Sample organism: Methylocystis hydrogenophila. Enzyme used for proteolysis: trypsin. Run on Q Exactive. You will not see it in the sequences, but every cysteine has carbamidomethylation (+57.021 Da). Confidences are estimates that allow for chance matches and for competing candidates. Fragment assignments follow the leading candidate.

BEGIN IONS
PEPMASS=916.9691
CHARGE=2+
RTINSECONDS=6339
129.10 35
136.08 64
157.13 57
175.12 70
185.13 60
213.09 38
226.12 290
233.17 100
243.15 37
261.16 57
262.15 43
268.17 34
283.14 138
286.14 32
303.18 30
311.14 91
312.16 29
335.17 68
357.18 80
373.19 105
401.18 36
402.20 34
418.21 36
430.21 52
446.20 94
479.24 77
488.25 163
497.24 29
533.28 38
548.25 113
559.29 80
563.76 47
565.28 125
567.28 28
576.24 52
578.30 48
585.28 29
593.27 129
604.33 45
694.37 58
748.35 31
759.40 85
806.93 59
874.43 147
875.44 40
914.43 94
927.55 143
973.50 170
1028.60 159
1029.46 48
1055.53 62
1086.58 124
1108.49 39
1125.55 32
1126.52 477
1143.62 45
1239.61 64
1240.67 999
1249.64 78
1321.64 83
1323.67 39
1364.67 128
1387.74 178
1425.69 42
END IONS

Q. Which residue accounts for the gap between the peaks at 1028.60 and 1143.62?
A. A residue mass of 115.03, that of aspartate (D), matches the observed gap of 115.02.

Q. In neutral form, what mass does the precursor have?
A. Applying (m/z − 1.00728) × 2 yields 1831.924 Da.

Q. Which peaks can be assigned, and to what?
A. y1 at 175.12, y2 at 303.18, y4 at 533.28, y5 at 604.33, y8 at 927.55, y9 at 1028.60, y10 at 1143.62, y11 at 1240.67, y12 at 1387.74, y12 2+ at 694.37, y14 2+ at 806.93, b4 at 446.20, b5 at 593.27, b5-NH3 at 576.24, a5 at 565.28, GPQ internal at 283.14, PQF internal at 373.19, GPQF internal at 430.21, imm. Y at 136.08

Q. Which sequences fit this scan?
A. YGPQFPDTPLLAMVQR (99%)

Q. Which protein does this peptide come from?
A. histidine kinase (F7D13_07275, A0ABX6EKB4, Methylocystis rosea), residues 926 to 941.

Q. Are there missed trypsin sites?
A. None.

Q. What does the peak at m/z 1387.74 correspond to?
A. At m/z 1387.74 the ion is y12, which denotes the last 12 residues (FPDTPLLAMVQR), charge 1+.

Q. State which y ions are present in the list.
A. y1, y2, y4, y5, y8, y9, y10, y11, y12 and y14.